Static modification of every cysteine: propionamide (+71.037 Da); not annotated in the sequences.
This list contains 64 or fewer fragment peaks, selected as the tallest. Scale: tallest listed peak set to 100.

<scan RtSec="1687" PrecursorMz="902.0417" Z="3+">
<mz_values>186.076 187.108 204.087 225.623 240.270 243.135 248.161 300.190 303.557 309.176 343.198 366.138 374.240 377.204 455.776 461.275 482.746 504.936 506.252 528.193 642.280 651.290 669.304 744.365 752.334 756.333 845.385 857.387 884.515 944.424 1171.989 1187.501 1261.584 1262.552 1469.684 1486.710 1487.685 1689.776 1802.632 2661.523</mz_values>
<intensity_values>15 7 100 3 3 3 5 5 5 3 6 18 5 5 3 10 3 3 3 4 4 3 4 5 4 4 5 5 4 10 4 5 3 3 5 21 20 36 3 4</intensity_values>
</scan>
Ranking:
#1 SVLEN(HexNAc2Hex5)STSYEETK picked at isotope +1 (highly likely, 90%)
Modifications: an N-glycan of composition HexNAc2Hex5 on N5
Chemical formula: C108H175N17O62
Theoretical neutral mass: 2702.1063 Da
Explained intensity: 72%
Bonds covered: 9 of 12
Precursor neutral mass: 2703.103 Da (M+1 peak)
Interpreted peaks: 204.087 -> HexNAc; 1689.776 -> Y1; 1486.710 -> Y0; 366.138 -> HexHexNAc; 186.076 -> HexNAc-H2O; 944.424 -> y8; 187.108 -> b2; 300.190 -> b3; 248.161 -> y2; 377.204 -> y3; 1187.501 -> y10; 845.385 -> Y1²⁺; 857.387 -> y7; 528.193 -> Hex2HexNAc; 756.333 -> y6; 669.304 -> y5; 642.280 -> y11-NH3²⁺; 651.290 -> y5-H2O; 506.252 -> y4; 243.135 -> internal-LE

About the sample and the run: This sample is of Bos taurus origin. Digestion: trypsin. Instrument for these spectra: Q Exactive HF.